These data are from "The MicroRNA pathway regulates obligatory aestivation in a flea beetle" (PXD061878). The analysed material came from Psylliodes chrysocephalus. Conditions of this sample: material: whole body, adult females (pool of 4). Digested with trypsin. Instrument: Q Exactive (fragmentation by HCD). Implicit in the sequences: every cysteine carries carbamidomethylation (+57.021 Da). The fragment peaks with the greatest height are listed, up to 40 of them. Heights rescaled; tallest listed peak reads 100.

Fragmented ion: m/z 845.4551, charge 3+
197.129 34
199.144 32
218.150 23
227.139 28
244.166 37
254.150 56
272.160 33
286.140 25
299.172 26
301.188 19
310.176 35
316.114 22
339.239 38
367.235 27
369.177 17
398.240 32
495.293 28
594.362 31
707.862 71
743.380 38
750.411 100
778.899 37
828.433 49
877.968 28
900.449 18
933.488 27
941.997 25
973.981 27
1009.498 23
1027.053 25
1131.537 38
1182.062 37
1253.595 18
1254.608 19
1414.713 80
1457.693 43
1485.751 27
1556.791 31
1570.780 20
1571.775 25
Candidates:
- DGLPVGIQVVAAPYQDHLCIAVAK (fairly confident, 90%)
Calculated monoisotopic mass: 2533.3363 Da | Precursor mass error: +2.8 ppm | Cleavages seen: 9 of 23 | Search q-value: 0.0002 | From protein: Amidase domain-containing protein (PSYICH_LOCUS7365, A0A9P0CU73) | Location: 533-556 | Taxon: Psylliodes chrysocephalus | Neutral mass: 2533.343 Da
Fragment assignments:
750.411,y21+++
1414.713,y12+
707.862,y12++
254.150,int. PVG
828.433,y15++
743.380,y13++
778.899,y14++
398.240,int. VGIQ
1556.791,y14+
594.362,int. PVGIQV
495.293,int. PVGIQ
877.968,y16++
933.488,y17-NH3++
367.235,int. GLPV
1485.751,y13+
299.172,int. GIQ
1027.053,y19++
286.140,b3+
941.997,y17++
218.150,y2+